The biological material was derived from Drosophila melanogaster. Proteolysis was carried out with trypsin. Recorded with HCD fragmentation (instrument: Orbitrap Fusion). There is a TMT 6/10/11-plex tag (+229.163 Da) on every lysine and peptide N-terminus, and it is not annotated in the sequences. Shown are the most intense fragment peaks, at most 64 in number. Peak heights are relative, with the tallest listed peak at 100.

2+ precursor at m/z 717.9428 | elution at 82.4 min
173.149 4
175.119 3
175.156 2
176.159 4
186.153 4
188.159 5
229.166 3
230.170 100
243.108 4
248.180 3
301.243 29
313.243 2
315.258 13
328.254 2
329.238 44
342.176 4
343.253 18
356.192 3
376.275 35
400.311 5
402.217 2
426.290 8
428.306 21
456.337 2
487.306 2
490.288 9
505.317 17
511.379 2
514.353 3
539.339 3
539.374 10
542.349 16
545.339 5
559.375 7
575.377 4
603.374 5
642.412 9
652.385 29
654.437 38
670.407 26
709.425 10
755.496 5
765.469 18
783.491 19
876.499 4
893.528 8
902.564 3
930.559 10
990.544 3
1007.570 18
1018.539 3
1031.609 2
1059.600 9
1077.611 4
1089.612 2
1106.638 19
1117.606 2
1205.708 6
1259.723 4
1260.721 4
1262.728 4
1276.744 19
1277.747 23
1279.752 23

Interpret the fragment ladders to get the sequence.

Precursor m/z = 717.9428, charge = 2+, neutral mass = 1433.871 Da.

y ladder as read from the C-terminus, with water plus a proton (19.018) as the base:
y1 376.275: +357.257 = K(+229.16)
y2 505.317: +129.042 = E
y3 652.385: +147.068 = F
y4 765.469: +113.084 = L/I
y5 893.528: +128.059 = Q
y6 1007.570: +114.042 = N
y7 1106.638: +99.068 = V
Remaining mass between the last y ion and MH+: 328.24 = V with the terminal +229.16

The b-ion series, read from the N-terminus, with a start of 1.007 (one proton):
b1 329.238: +328.231 = V with the terminal +229.16
b2 428.306: +99.068 = V
b3 542.349: +114.043 = N
b4 670.407: +128.058 = Q
b5 783.491: +113.084 = L/I
b6 930.559: +147.068 = F
b7 1059.600: +129.041 = E
The whole peptide (MH+ - H2O) lies 357.27 above the last b ion, matching K(+229.16)

The spectrum matches VVNQLFEK, whose calculated mass is 1433.865 Da. The ladders do not distinguish L from I.

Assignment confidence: good
Labelled peaks: 230.17 is intact tag | 329.24 is b1 | 376.28 is y1 | 301.24 is a1 | 652.39 is y3 | 670.41 is b4 | 428.31 is b2 | 783.49 is b5 | 1106.64 is y7 | 1007.57 is y6 | 765.47 is y4 | 505.32 is y2 | 542.35 is b3 | 709.43 is parent-NH3++ | 930.56 is b6 | 642.41 is a4 | 1059.60 is b7 | 893.53 is y5 | 755.50 is a5 | 400.31 is a2 | 243.11 is int NQ | 876.50 is y5-NH3 | 342.18 is int VNQ | 514.35 is a3 | 990.54 is y6-NH3 | 902.56 is a6 | 356.19 is int NQL | 487.31 is y2-H2O | 1089.61 is y7-NH3 | 1031.61 is a7